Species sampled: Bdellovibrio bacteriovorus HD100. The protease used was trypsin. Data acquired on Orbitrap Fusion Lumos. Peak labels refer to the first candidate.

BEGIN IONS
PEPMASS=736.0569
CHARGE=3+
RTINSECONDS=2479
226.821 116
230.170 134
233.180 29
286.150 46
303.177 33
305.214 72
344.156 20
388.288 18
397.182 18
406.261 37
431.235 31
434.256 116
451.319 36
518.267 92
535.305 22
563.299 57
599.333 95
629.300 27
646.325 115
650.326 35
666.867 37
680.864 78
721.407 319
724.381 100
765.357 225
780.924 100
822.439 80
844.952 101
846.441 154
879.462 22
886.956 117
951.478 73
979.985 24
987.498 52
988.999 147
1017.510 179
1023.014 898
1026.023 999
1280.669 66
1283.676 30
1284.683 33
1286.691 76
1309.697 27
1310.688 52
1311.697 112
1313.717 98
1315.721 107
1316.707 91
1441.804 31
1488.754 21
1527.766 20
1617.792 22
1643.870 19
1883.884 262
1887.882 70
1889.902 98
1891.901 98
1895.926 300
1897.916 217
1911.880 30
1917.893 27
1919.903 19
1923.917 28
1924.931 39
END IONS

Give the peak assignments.
303.177	y2 +QR
431.235	y3 +Q
518.267	y4 +S
646.325	y5 +Q
846.441	y7 +SI
1441.804	y9 +K(tmtpro)Y
721.407	y9++
1643.870	y11 +SD
822.439	y11++
886.956	y12++ +E
434.256	b1 +(tmtpro)-E
563.299	b2 +E
650.326	b3 +S
765.357	b4 +D
599.333	b5++ +K(tmtpro)
680.864	b6++ +Y
724.381	b7++ +S
780.924	b8++ +I
844.952	b9++ +Q
286.150	y2-NH3
629.300	y5-NH3
879.462	b10-H2O++
406.261	a1
535.305	a2
344.156	int. QSQ
305.214	whole tag

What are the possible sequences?
(tmtpro)-EESDK(tmtpro)YSIQSQQR [0.99]

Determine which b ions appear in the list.
b1, b2, b3, b4, b5, b6, b7, b8 and b9.